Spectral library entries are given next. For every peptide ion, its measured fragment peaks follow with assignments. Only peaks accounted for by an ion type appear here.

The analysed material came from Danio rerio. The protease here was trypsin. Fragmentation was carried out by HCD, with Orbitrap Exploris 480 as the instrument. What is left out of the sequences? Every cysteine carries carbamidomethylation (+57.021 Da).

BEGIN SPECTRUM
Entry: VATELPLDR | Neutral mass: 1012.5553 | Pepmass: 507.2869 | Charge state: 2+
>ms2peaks
143.118: 35 = a2+
171.113: 32 = b2+
175.119: 23 = y1+
203.102: 10 = int. TE-CO
213.087: 8 = int. TE-H2O
231.098: 24 = int. TE
244.165: 14 = a3+
250.646: 6 = y4++
383.195: 7 = b4-H2O+
448.744: 11 = y8-H2O++
483.254: 9 = y4-NH3+
500.283: 100 = y4+
613.367: 53 = y5+
742.409: 26 = y6+
843.458: 59 = y7+
896.482: 6 = y8-H2O+
914.494: 29 = y8+
END SPECTRUM
Certainty: confident, 99%

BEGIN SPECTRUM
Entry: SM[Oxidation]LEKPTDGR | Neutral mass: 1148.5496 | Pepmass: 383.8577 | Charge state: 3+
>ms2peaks
171.077: 23 = b2-CH4SO+
232.141: 38 = y2+
235.076: 17 = b2+
273.139: 14 = y5++
337.186: 15 = y6++
347.167: 12 = y3+
362.525: 38 = p-CH4SO+++
448.216: 22 = y4+
458.252: 14 = y8++
545.268: 100 = y5+
673.365: 17 = y6+
802.403: 8 = y7+
END SPECTRUM
Certainty: confident, 99%

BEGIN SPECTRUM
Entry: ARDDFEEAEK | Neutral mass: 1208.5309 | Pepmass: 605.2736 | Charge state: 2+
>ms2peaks
120.081: 6 = immonium F
129.102: 84 = y1-H2O+
130.086: 52 = y1-NH3+
147.113: 73 = y1+
173.092: 9 = int. EA-CO
201.088: 9 = int. EA
211.121: 10 = b2-NH3+
258.145: 38 = y2-H2O+
276.156: 25 = y2+
343.173: 6 = b3+
347.193: 26 = y3+
367.659: 8 = b6++
432.181: 7 = b7++
458.200: 54 = b4+
476.233: 11 = y4+
587.260: 7 = b5-H2O+
596.270: 14 = p-H2O++
706.314: 12 = a6+
734.311: 52 = b6+
752.349: 10 = y6+
835.363: 37 = a7+
863.354: 100 = b7+
906.396: 28 = a8+
934.391: 68 = b8+
982.408: 20 = y8+
1035.440: 41 = a9+
1063.434: 69 = b9+
END SPECTRUM
Certainty: confident, 99%

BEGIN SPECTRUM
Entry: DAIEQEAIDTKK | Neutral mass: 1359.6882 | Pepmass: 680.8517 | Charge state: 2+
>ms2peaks
129.102: 27 = y1-H2O+
147.113: 18 = y1+
159.077: 22 = a2+
187.072: 39 = b2+
215.139: 11 = int. IE-CO
230.150: 6 = int. TK
240.099: 9 = int. EQ-H2O
243.135: 17 = int. IE
258.110: 10 = int. EQ
272.164: 8 = a3+
275.207: 7 = y2+
300.156: 29 = b3+
376.255: 27 = y3+
429.196: 13 = b4+
458.249: 9 = y8-NH3++
466.755: 5 = y8++
491.284: 28 = y4+
522.271: 26 = y9-H2O++
531.278: 8 = y9++
587.815: 12 = y10++
604.369: 17 = y5+
671.851: 6 = p-H2O++
675.405: 36 = y6+
786.429: 9 = y7-H2O+
804.443: 46 = y7+
914.497: 11 = y8-H2O+
915.484: 37 = y8-NH3+
932.509: 43 = y8+
1043.538: 27 = y9-H2O+
1044.528: 16 = y9-NH3+
1061.549: 100 = y9+
1174.634: 12 = y10+
END SPECTRUM
Certainty: confident, 99%

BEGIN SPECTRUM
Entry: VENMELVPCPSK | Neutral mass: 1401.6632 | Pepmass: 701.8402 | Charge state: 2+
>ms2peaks
129.103: 8 = y1-H2O+
201.124: 26 = a2+
218.097: 8 = int. NM-CO
229.119: 30 = b2+
244.093: 7 = int. EN
246.091: 9 = int. NM
258.090: 12 = int. PC
261.092: 5 = int. ME
331.198: 48 = y3+
343.161: 27 = b3+
375.135: 9 = int. ENM
488.222: 7 = int. NMEL
491.228: 10 = y4+
570.273: 8 = y5-H2O+
588.282: 100 = y5+
687.348: 22 = y6+
699.304: 5 = b6-NH3+
800.429: 21 = y7+
929.477: 18 = y8+
1060.513: 9 = y9+
1174.567: 8 = y10+
END SPECTRUM
Certainty: confident, 99%